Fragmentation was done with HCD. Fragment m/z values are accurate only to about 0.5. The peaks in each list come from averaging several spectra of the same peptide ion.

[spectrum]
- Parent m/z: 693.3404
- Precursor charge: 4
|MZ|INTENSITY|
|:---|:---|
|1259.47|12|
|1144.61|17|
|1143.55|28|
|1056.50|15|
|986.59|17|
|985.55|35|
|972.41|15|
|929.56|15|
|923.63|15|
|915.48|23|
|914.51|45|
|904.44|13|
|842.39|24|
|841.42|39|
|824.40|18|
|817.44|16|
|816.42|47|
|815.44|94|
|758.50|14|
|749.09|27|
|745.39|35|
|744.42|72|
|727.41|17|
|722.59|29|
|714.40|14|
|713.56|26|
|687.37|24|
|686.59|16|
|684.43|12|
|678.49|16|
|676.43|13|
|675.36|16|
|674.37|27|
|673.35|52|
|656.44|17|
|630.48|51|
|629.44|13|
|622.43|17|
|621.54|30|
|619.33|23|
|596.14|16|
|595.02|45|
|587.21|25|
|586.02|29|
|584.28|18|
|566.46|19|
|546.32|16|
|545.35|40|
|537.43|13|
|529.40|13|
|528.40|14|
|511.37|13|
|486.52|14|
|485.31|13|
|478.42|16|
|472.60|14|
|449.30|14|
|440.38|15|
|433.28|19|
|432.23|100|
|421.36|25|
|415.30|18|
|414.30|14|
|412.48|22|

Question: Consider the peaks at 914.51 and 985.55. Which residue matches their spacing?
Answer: Between the peaks lies a gap of 71.04, matching alanine (A), for which the residue mass is 71.04.

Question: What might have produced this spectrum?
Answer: {"QFHEANNMTDALAALSAAVAAQLPC[Carbamidomethyl]R": "99%"}

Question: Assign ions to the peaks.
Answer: 432.23 (y3+); 545.35 (y4+); 673.35 (y5+); 744.42 (y6+); 815.44 (y7+); 914.51 (y8+); 985.55 (y9+); 1056.50 (y10+); 1143.55 (y11+); 841.42 (b7+); 421.36 (b7++); 972.41 (b8+); 537.43 (b9++); 595.02 (b10++); 1259.47 (b11+); 630.48 (b11++); 722.59 (b13++); 824.40 (b7-NH3+); 727.41 (b6+ or y6-NH3+); 433.28 (y3+ M+1); 546.32 (y4+ M+1); 674.37 (y5+ M+1); 745.39 (y6+ M+1); 816.42 (y7+ M+1); 842.39 (b7+ M+1); 915.48 (y8+ M+1); 986.59 (y9+ M+1); 1144.61 (y11+ M+1)

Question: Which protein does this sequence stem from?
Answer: Aminopeptidase N (pepN, P04825), residues 703 to 728.